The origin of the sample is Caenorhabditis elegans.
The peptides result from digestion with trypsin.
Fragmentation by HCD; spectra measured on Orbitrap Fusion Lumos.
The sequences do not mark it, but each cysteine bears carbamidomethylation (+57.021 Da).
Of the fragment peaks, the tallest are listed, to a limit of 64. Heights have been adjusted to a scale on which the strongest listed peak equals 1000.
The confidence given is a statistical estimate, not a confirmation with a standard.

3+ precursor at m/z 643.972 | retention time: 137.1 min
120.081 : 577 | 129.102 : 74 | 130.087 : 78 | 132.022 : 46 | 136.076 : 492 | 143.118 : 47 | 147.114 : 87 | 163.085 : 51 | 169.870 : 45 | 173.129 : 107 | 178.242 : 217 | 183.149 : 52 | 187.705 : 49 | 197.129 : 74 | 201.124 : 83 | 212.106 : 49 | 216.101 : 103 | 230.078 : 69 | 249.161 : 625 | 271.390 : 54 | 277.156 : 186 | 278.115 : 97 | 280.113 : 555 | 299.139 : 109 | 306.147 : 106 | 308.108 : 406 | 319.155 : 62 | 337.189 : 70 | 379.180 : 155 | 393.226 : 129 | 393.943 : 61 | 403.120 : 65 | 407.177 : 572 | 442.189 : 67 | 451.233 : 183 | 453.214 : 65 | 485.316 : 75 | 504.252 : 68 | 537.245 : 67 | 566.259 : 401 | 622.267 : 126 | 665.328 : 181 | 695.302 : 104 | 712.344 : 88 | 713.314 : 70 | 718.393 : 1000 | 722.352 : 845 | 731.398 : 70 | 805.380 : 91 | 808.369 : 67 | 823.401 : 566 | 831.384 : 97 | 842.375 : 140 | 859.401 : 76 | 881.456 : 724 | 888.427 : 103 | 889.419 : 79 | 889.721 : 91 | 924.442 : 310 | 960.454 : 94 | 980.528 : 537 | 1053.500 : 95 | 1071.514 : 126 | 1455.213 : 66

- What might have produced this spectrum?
  IYYNTGFFTTGVDNW(kyn)K (good)

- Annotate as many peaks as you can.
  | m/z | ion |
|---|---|
| 120.081 | Imm-F |
| 129.102 | y1-H2O |
| 130.087 | y1-NH3 |
| 136.076 | Imm-Y |
| 147.114 | y1 |
| 216.101 | internal NT |
| 230.078 | internal DN |
| 249.161 | a2 |
| 277.156 | b2 |
| 278.115 | internal YN |
| 306.147 | internal TGF |
| 337.189 | y2 |
| 451.233 | y3 |
| 453.214 | internal TGFF |
| 566.259 | y4 |
| 665.328 | y5 |
| 695.302 | b6-NH3 |
| 722.352 | y6 |
| 805.380 | y7-H2O |
| 823.401 | y7 |
| 842.375 | b7-NH3 |
| 859.401 | b7 |
| 924.442 | y8 |
| 1053.500 | y9-H2O |
| 1071.514 | y9 |

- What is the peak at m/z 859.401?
  The ion observed at m/z 859.401 is b7. It represents the first 7 residues (IYYNTGF), charge 1+.

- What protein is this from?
  5C820 (pud-3, G5EEV5), residues 64 to 79.

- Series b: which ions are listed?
  b2 and b7.